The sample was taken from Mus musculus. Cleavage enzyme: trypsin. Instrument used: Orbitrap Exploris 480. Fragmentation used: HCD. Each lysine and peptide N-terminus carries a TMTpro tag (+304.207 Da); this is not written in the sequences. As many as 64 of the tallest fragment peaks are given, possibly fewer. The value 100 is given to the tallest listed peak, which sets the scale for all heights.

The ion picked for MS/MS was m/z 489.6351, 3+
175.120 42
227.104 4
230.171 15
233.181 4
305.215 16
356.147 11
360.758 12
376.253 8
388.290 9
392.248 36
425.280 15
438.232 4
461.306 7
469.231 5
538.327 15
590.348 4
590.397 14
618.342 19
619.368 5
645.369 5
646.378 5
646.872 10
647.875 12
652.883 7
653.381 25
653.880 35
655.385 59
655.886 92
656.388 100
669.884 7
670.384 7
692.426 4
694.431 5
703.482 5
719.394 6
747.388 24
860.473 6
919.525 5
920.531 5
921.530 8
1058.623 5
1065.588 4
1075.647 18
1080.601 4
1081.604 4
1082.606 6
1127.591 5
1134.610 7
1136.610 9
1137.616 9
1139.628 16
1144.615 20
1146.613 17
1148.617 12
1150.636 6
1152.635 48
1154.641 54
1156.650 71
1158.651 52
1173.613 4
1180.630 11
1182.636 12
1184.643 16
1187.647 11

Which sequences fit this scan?
SPEEIKR
Match confidence: 0.95

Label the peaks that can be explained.
y(1): 175.120
y(3)²⁺: 360.758
y(4)²⁺: 425.280
y(6): 1075.647
y(6)²⁺: 538.327
b(1): 392.248
b(3): 618.342
b(4): 747.388
b(5): 860.473
y(2)-NH3: 590.397
y(3)-NH3: 703.482
y(6)-NH3: 1058.623
a(2): 461.306
a(3): 590.348
a(4): 719.394
PEE internal: 356.147
PEEI internal: 469.231
whole tag: 305.215